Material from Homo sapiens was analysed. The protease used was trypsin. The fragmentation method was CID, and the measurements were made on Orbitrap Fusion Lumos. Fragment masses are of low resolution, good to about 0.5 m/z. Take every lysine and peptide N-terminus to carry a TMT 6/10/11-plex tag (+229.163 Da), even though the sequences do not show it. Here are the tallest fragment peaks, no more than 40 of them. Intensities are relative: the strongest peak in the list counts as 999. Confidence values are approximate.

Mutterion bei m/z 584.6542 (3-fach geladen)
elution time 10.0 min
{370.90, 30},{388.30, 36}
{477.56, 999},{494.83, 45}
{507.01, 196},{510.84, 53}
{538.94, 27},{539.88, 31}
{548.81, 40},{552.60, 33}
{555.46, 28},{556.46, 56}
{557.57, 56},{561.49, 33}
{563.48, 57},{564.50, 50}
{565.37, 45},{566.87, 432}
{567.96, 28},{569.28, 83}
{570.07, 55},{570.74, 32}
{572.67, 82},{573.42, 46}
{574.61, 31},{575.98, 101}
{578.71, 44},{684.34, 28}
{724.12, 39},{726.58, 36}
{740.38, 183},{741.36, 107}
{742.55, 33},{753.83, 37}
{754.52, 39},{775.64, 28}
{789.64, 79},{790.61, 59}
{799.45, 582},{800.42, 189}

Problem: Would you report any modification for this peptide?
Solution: No modifications to list.

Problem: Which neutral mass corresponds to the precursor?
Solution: Multiplying (m/z − 1.00728) by 3 gives a neutral mass of 1750.941 Da.

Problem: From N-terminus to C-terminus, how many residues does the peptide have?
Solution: It contains 15 residues.

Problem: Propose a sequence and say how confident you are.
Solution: ASPAQDGRPPQTAAR
P(correct): 0.99

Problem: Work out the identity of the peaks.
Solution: b2 at 388.30; y9²⁺ at 477.56; b8²⁺ at 507.01; b4 at 556.46; b5 at 684.34; y14²⁺ at 726.58; y7 at 740.38; y7 iso1 at 741.36; b6 at 799.45; b6 iso1 at 800.42

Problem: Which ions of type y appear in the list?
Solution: y7, y9 and y14.